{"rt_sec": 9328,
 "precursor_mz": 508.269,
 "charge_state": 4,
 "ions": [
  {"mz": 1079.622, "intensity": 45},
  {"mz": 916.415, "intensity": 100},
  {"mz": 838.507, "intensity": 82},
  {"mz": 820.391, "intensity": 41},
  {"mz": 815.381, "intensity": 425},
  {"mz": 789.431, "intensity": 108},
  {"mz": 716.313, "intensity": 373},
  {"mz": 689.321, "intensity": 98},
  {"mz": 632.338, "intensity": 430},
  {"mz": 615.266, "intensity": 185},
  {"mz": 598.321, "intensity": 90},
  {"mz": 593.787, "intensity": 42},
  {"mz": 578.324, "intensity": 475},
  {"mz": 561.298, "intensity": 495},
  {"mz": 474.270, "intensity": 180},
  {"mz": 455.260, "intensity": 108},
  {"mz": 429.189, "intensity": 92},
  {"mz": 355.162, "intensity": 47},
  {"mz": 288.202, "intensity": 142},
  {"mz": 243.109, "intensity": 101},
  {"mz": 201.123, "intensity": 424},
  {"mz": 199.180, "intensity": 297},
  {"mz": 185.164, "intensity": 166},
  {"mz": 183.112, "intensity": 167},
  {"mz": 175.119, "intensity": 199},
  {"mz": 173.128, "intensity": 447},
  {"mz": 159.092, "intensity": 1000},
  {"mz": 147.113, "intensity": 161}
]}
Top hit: IVALRGDLPSGMGMASGELR (90%)
Modifications: none
Calculated monoisotopic mass: 2029.0449 Da
Protein's organism: Pseudomonas putida
Precursor neutral mass: 2029.047 Da
Residues whose order the peaks leave open: I1-L8, P9-G11, G13-M14, G17-E18
Fragment assignments: y(1) = 175.119; a(2) = 185.164; y(2) = 288.202; y(4) = 474.270; y(5) = 561.298; y(6) = 632.338; y(8) = 820.391; b(8) = 838.507; b(11) = 1079.622

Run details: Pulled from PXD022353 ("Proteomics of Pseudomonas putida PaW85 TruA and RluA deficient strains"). The sample was obtained from Pseudomonas putida KT2440. Conditions of this sample: strain: PaW85 (KT2440 isogenic); material: whole cells; genotype: truA deletion; medium: M9 glucose + casamino acids; time: mid-log phase. The digesting enzyme was trypsin. What were the spectra measured on? LTQ Orbitrap XL.